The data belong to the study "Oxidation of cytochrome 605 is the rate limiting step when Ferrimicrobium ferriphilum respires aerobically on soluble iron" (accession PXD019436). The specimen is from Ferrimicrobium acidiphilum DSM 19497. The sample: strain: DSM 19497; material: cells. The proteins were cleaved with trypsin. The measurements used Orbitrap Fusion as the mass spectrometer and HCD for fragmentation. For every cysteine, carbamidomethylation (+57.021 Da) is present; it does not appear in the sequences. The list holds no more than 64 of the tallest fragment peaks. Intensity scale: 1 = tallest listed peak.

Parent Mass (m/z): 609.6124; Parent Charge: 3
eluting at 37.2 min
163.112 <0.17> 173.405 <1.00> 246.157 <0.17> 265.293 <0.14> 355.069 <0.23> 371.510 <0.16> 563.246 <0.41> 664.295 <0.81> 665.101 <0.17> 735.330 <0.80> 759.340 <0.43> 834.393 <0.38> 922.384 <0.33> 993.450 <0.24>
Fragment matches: y6+ = 664.295 | y7+ = 735.330 | b7+ = 759.340 | y5+ = 563.246 | y8+ = 834.393 | b9+ = 993.450 | y2+ = 246.157
What it could be:
  ACDLLDAYAVATSDDAR (90%)
Chemical formula: C75H119N21O30S
Monoisotopic mass: 1825.8152 Da
Share of listed intensity explained: 60%